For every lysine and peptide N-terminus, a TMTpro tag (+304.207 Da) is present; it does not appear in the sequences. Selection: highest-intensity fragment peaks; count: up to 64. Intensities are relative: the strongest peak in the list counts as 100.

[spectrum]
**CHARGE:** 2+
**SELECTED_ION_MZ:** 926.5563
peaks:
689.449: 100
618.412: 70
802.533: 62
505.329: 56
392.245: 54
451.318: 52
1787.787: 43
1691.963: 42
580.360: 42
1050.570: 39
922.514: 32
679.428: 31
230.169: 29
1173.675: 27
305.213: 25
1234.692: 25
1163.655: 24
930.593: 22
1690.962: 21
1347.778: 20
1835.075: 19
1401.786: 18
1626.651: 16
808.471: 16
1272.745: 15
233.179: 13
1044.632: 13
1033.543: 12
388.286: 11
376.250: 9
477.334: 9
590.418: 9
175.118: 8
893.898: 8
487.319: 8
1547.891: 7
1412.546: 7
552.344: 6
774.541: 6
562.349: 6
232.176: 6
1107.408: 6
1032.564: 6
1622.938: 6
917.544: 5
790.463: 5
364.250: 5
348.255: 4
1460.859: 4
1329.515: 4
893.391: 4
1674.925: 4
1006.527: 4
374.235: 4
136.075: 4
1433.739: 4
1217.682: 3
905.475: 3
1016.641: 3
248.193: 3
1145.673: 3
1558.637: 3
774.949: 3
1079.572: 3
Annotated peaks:
451.318 y1
580.360 y2
679.428 y3
808.471 y4
922.514 y5
1050.570 y6
1163.655 y7
1234.692 y8
1347.778 y9
1460.859 y10
392.245 b1
505.329 b2
618.412 b3
689.449 b4
802.533 b5
930.593 b6
1044.632 b7
1173.675 b8
1272.745 b9
1401.786 b10
562.349 y2-H2O
790.463 y4-H2O
1032.564 y6-H2O
1033.543 y6-NH3
487.319 b2-H2O
364.250 a1
477.334 a2
590.418 a3
774.541 a5
1016.641 a7
917.544 precursor-H2O^2
305.213 intact tag
Leading candidate: SILAIQNEVEK
Est. probability: 0.99
Mods: only the fixed ones | Formula: C70[13C]14H144N16[15N]4O25 | Theoretical neutral mass: 1851.0963 Da | Intensity explained: 73% | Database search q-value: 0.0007 | Organism: Mus musculus | Measured neutral mass: 1851.098 Da

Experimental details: Origin (species): Mus musculus. Conditions of this sample: strain: C57BL/6J; genotype: wild type; mixed in run: ages 6, 15, 24 and 30 months. The enzyme used for digestion was trypsin. The instrument in this experiment was Orbitrap Fusion Lumos.